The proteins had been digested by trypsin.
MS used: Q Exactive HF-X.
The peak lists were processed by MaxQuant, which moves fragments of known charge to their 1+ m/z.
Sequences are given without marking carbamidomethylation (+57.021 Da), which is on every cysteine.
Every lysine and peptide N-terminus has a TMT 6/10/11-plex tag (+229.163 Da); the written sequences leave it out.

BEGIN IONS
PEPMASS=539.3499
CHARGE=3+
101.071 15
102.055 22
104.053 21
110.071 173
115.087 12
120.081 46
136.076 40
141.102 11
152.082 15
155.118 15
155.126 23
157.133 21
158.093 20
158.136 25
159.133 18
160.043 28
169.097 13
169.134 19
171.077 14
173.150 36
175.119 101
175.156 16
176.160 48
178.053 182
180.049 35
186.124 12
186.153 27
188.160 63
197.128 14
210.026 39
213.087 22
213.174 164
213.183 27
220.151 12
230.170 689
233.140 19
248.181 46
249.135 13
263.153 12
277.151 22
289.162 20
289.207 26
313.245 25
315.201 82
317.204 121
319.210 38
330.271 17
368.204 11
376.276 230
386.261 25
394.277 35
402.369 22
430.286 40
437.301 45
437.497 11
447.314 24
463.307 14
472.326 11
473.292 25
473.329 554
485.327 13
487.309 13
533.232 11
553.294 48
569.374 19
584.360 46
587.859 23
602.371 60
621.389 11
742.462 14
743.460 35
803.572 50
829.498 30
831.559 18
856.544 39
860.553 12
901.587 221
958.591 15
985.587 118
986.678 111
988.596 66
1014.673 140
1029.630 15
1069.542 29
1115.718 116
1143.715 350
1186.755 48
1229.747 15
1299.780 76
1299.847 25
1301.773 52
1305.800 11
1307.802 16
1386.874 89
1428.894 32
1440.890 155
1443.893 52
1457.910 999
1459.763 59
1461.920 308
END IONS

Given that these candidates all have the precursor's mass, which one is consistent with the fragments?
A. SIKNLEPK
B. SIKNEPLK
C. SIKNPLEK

The peptide is SIKNLEPK (A). Compare the matched b and y ions: 12 for A, 8 for B and 8 for C.

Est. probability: 99%
Annotation:
102.055	immonium E
230.170	tag ion
289.207	a1
317.204	b1
376.276	y1
394.277	b3 2+
430.286	b2
473.329	y2
584.360	y3-H2O
602.371	y3
829.498	y5
901.587	b4
986.678	a5
1014.673	b5
1115.718	a6
1143.715	b6
1186.755	y6
1299.847	y7